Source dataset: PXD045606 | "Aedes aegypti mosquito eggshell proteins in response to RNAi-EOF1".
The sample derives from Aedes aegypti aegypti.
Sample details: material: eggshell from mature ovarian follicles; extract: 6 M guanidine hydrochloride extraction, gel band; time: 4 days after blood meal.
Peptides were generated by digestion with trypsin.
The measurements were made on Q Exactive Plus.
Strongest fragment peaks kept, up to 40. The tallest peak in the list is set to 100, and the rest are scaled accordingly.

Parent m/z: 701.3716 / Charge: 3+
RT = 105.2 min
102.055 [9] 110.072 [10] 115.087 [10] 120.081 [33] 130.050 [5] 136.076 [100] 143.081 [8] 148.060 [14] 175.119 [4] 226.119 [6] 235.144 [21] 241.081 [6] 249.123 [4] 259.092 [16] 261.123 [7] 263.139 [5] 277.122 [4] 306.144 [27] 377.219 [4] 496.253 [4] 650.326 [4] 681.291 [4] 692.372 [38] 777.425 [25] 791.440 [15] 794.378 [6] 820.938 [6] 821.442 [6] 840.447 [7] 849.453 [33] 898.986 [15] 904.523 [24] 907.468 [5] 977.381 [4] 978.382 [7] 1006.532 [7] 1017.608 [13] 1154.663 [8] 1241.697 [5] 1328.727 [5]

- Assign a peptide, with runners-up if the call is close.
  AAYVGSPQSSHIIVPVSSFR
Posterior probability: 99%

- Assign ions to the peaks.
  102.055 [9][?] 110.072 [10][imm H] 115.087 [10][a2] 120.081 [33][imm F] 130.050 [5][?] 136.076 [100][imm Y] 143.081 [8][b2] 148.060 [14][?] 175.119 [4][y1] 226.119 [6][int. PQ] 235.144 [21][int. YV-CO] 241.081 [6][?] 249.123 [4][?] 259.092 [16][?] 261.123 [7][?] 263.139 [5][int. YV] 277.122 [4][?] 306.144 [27][b3] 377.219 [4][?] 496.253 [4][y4] 650.326 [4][int. PQSSHI] 681.291 [4][?] 692.372 [38][y6] 777.425 [25][y14++] 791.440 [15][y7] 794.378 [6][?] 820.938 [6][y15++] 821.442 [6][y15++ isotope] 840.447 [7][y16-H2O++] 849.453 [33][y16++] 898.986 [15][y17++] 904.523 [24][y8] 907.468 [5][?] 977.381 [4][?] 978.382 [7][?] 1006.532 [7][?] 1017.608 [13][y9] 1154.663 [8][y10] 1241.697 [5][y11] 1328.727 [5][y12]

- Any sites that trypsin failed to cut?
  There are none.

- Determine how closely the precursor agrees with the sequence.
  The m/z calculates to 701.3725, so the error is -1.3 ppm.

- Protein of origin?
  AAEL015289-PA (AaeL_AAEL015289, Q16EB2), residues 767 to 786.

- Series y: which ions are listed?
  y1, y4, y6, y7, y8, y9, y10, y11, y12, y14, y15, y16 and y17.